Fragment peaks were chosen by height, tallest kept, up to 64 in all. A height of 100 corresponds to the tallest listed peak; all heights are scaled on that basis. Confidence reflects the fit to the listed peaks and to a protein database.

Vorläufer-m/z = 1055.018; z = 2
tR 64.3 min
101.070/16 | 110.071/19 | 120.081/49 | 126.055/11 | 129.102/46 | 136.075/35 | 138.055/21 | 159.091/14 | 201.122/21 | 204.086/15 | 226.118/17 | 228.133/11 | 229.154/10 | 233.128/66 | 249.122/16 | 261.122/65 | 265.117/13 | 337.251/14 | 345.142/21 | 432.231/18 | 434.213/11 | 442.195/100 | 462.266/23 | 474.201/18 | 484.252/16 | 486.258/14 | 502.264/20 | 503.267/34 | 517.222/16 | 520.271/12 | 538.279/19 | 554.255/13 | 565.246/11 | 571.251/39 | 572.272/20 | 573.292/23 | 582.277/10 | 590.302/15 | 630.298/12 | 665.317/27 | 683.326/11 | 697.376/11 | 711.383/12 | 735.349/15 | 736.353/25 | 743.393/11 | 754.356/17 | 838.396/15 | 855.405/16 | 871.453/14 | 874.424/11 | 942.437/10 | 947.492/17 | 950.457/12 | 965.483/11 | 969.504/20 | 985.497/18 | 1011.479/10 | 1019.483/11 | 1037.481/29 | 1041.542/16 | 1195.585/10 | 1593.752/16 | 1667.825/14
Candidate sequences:
1. KADSDILQNPLAENGTPYY (90%)
Formula: C93H141N23O33; Calculated monoisotopic mass: 2108.0062 Da; Share of listed intensity explained: 22%; Backbone bonds with an ion: 7 of 18; Source protein: VIP peptides (Vip, P32648); Organism: Mus musculus; Order taken from the database: K1-D5, P10-T16
Matched peaks: 101.070 [Imm-Q]; 136.075 [Imm-Y]; 345.142 [y2]; 442.195 [y3]; 484.252 [b9-H2O++]; 517.222 [b5]; 630.298 [b6]; 743.393 [b7]; 871.453 [b8]; 874.424 [b17-NH3++]; 985.497 [b9]; 1667.825 [b16]

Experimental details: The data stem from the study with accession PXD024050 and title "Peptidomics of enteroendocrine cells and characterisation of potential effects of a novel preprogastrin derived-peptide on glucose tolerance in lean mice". The sample was prepared from Mus musculus. No protease step here; the peptides were measured undigested. Acquisition was done on Q Exactive.